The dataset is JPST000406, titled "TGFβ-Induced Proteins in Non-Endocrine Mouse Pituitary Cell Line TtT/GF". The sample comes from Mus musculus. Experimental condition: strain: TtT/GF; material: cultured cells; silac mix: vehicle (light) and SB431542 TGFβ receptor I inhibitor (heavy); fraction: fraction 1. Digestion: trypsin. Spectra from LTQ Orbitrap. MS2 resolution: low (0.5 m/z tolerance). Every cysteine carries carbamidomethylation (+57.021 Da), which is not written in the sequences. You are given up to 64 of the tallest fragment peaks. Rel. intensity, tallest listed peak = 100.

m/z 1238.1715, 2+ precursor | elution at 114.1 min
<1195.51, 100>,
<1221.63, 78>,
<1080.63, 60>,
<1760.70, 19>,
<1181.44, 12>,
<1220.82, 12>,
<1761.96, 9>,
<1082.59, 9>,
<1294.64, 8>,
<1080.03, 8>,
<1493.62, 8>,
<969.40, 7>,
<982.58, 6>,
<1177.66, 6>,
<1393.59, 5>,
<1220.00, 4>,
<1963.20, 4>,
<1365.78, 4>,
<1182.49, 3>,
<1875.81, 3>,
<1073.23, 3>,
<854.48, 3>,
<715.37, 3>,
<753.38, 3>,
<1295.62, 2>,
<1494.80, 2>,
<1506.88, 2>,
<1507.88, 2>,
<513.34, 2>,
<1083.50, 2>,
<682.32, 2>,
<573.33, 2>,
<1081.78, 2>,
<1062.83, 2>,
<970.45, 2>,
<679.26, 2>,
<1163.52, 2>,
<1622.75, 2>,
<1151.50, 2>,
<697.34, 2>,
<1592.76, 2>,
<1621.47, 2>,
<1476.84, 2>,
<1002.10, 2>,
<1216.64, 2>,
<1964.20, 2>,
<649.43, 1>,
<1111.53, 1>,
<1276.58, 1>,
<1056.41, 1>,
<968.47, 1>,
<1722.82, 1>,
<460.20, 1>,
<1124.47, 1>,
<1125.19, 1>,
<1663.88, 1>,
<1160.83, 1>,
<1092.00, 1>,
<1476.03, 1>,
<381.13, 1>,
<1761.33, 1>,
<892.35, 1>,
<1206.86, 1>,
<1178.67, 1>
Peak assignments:
381.13: y(3) +LDK[Label:13C(6)]
682.32: y(6) +SDV
753.38: y(7) +A
854.48: y(8) +T
969.40: y(9) +D
1082.59: y(10) +L
1493.62: y(14)
1760.70: y(17) +PAV
1875.81: y(18) +D
1963.20: y(19) +S
513.34: b(6)
715.37: b(8) +SD
982.58: b(11) +PAV
1393.59: b(15)
1506.88: b(16) +L
1722.82: b(18) +DT
1080.03: y(21)-H2O 2+
1181.44: y(11) or b(13)
1294.64: y(12) or b(14)
970.45: y(9) isotope
1083.50: y(10) isotope
1494.80: y(14) isotope
1507.88: b(16) isotope
1964.20: y(19) isotope
Likeliest peptide: GVAALTSDPAVQAIVLDTASDVLDK[Label:13C(6)] (near certain, 98%)
PTMs: a heavy SILAC label on K25; Molecular formula: C101[13C]6H181N27O39; Theoretical neutral mass: 2474.3211 Da; Precursor mass error: +3.0 ppm; Matched intensity: 27%; Bonds covered: 10 of 24; From protein: Talin-1 (Tln1, P26039); Stretches of unproven order: G1-T6, P9-V11, Q12-V15, S20-V22, L23-K25